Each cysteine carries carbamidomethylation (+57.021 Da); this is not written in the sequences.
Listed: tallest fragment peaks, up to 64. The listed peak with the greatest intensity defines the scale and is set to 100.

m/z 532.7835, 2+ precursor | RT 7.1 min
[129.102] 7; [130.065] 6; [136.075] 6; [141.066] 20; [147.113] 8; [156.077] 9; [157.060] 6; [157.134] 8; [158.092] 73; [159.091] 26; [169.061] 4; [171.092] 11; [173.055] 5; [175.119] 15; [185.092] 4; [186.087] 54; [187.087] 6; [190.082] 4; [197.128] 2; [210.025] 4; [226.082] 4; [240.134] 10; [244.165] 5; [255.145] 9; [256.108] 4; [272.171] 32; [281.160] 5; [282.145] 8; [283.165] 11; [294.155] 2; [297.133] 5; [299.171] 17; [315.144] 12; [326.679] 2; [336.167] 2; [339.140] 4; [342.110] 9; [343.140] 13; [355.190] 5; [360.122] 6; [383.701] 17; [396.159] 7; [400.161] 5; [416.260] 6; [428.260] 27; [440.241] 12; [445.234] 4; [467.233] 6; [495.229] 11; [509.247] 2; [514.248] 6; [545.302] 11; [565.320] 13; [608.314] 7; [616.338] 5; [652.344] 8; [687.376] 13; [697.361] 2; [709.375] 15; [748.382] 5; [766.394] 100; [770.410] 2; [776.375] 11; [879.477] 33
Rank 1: NALGGSHGVPR
Conf.: 0.99
Competing matches: n/a
Elemental formula: C44H73N17O14; Calculated monoisotopic mass: 1063.5523 Da; Cleavages seen: 8 of 10; Measured neutral mass: 1063.552 Da; Specificity: one end was not made by the enzyme; Order not fixed by the main ion series: N1-A2, G8-V9
What each peak is: 175.119 is y1, 272.171 is y2, 428.260 is y4, 565.320 is y5, 283.165 is y5^2, 326.679 is y6^2, 709.375 is y7, 355.190 is y7^2, 766.394 is y8, 383.701 is y8^2, 879.477 is y9, 440.241 is y9^2, 186.087 is b2, 299.171 is b3, 255.145 is y2-NH3, 748.382 is y8-H2O, 169.061 is b2-NH3, 281.160 is b3-H2O, 282.145 is b3-NH3, 158.092 is a2, 197.128 is internal-VP, 294.155 is internal-HGV, 339.140 is internal-GGSH

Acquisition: The sample was prepared from Arabidopsis thaliana. Conditions of this sample: material: recombinant GST-RCD1 protein; treatment: in vitro kinase assay with GST-PPK4; extract: TiO2 phosphopeptide enrichment. Protease: trypsin. Instrument = Q Exactive HF; fragmentation = HCD.